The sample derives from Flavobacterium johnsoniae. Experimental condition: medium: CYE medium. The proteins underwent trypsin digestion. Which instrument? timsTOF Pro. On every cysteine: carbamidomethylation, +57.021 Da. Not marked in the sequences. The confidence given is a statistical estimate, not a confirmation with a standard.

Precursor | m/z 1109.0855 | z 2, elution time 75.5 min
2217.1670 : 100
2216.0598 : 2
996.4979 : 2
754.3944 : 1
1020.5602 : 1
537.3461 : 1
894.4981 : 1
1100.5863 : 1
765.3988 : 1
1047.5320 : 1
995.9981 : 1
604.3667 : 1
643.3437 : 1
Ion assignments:
  894.4981 y(7)
  995.9981 y(16)++
  604.3667 b(5)
  1047.5320 b(9)
  1100.5863 p-NH3++
  2217.1670 p
  996.4979 y(16)++ isotope
Possible identities: {"LLTLYNEAELYYKDVELK": 0.60, "another sequence or form": 0.40}
Observed mass: 2216.156 Da